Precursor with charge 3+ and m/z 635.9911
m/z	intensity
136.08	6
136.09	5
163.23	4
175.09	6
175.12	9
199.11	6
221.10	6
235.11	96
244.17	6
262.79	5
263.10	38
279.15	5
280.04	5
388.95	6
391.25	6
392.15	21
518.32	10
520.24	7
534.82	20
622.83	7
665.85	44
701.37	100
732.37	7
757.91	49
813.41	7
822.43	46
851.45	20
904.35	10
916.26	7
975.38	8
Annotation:
175.12: y(1)
235.11: a(2)
263.10: b(2)
392.15: b(3)
518.32: y(4)
665.85: y(11)^2
701.37: y(12)^2
757.91: y(13)^2
822.43: y(14)^2
Match: DFELASTQQRPDMVLR (0.90)
Elemental formula: C81H132N24O27S | Monoisotopic mass: 1904.9414 Da | Protein match: TBC1 domain family member 20 (Tbc1d20, Q9D9I4)

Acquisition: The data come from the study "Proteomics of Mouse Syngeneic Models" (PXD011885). Sample organism: Mus musculus. Proteins were subjected to digestion with trypsin. Instrument and fragmentation method: Q Exactive, HCD.